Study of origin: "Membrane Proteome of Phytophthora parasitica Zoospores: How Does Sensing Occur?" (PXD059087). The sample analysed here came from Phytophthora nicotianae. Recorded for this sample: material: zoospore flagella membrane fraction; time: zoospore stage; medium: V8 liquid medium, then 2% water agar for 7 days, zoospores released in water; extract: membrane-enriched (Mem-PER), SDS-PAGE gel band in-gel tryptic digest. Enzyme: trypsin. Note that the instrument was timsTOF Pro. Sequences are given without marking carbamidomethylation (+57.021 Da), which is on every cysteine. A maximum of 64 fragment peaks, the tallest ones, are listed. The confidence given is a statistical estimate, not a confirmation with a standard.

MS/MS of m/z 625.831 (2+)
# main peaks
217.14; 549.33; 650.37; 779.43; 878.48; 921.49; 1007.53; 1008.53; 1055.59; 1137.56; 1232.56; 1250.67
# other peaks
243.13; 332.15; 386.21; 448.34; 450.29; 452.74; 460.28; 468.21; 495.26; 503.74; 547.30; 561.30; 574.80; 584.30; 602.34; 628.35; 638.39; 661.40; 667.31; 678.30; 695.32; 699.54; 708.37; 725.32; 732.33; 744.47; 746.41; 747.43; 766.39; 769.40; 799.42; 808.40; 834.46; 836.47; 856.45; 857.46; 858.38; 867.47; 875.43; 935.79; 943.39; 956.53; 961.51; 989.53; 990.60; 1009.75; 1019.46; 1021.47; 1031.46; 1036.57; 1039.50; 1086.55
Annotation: 460.28 is y4, 547.30 is y5 +S, 747.43 is y7 +SL, 834.46 is y8 +S, 921.49 is y9 +S, 1008.53 is y10 +S, 1137.56 is y11 +E, 243.13 is b2 +LE, 452.74 is y9-NH3^2+, 1086.55 is b11-H2O
Interpretation: LESSSSLSALEK
Probability: 0.99
Intensity explained: 28%
Measured neutral mass: 1249.647 Da
Residues whose order the peaks leave open: S6-L7, A9-K12
Probably mixed in: MIEVETTTVTK (2+, m/z 626.33): 549.33 is y5, 650.37 is y6, 878.48 is y8, 1007.53 is y9